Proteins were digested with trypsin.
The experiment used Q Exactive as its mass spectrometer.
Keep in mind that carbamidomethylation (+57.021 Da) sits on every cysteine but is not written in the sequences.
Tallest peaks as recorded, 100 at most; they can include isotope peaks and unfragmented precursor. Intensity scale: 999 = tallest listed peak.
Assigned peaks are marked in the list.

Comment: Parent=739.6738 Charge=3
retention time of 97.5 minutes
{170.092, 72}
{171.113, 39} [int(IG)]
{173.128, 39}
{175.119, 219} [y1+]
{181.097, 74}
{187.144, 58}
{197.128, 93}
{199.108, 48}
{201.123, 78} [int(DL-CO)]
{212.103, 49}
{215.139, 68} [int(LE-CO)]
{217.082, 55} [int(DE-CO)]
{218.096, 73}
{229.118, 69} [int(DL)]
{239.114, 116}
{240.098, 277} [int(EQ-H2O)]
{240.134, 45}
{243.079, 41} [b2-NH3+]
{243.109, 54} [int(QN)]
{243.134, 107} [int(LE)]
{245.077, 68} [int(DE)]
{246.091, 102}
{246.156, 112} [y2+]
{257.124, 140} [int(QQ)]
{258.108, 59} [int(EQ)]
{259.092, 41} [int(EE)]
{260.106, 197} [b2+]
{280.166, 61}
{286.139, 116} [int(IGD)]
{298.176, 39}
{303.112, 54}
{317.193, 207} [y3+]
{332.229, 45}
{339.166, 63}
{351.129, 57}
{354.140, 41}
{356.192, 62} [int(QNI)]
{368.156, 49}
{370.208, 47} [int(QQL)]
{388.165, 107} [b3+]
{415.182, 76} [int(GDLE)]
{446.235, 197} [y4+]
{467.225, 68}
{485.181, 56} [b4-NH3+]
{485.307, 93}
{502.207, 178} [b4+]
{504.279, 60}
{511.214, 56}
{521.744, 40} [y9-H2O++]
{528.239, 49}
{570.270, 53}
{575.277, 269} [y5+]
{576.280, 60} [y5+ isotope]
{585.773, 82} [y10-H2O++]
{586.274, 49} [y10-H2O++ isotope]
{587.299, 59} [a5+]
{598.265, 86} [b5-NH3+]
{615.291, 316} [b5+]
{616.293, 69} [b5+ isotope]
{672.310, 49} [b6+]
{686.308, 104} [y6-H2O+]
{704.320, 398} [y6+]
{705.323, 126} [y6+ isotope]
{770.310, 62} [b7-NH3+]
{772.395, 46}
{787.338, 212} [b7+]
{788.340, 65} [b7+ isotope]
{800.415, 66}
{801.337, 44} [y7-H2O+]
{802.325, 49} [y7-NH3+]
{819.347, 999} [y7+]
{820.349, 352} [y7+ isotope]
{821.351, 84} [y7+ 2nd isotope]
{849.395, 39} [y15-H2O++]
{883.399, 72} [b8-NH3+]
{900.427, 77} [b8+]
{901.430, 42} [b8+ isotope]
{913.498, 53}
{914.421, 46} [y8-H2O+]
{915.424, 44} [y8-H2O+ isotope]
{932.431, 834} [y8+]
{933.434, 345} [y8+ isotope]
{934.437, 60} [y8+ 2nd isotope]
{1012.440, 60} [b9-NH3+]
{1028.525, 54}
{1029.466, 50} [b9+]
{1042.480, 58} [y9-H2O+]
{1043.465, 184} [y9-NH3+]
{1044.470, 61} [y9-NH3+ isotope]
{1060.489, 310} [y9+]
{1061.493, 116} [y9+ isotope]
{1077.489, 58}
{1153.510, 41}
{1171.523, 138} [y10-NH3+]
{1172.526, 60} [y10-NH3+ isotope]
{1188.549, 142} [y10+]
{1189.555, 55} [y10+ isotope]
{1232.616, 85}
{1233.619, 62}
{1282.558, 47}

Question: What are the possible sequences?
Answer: MQQNIGDLEQQLDEEEAAR (near certain, 99%)

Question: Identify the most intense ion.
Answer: m/z 819.347 is y7+: the last 7 residues (DEEEAAR), charge 1+.